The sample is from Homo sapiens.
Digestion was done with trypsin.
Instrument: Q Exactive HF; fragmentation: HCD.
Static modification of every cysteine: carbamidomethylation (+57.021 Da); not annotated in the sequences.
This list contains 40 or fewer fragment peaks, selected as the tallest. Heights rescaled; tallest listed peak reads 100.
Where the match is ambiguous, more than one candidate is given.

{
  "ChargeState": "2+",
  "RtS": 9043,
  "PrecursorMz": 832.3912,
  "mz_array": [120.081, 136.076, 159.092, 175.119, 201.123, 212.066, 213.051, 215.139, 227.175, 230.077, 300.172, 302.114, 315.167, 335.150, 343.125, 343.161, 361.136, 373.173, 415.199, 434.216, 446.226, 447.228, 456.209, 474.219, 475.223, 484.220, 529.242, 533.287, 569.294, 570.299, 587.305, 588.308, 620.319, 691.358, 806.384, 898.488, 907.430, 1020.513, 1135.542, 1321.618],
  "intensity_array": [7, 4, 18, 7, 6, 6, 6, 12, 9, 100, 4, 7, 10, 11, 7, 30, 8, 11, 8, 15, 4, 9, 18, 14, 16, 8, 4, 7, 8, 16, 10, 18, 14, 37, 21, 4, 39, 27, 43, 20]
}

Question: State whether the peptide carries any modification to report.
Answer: No, none to report.

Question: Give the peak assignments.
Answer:
175.119	y1 +R
335.150	y2 +C
434.216	y3 +V
533.287	y4 +V
620.319	y5 +S
691.358	y6 +A
806.384	y7 +D
907.430	y8 +T
1020.513	y9 +L
1135.542	y10 +D
1321.618	y11 +W
230.077	b2 +DN
343.161	b3 +L
529.242	b4 +W
212.066	b2-H2O
213.051	b2-NH3
315.167	a3
215.139	int. LT
300.172	int. LW
302.114	int. WD
373.173	int. DASV
415.199	int. LWD
159.092	immonium W

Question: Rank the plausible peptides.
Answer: DNLWDLTDASVVCR
Conf.: near certain
Alternatives: n/a

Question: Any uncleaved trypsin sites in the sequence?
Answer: No missed sites.

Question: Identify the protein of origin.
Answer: Galectin-3-binding protein (LGALS3BP, Q08380), residues 50 to 63.

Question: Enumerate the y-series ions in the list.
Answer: y1, y2, y3, y4, y5, y6, y7, y8, y9, y10 and y11.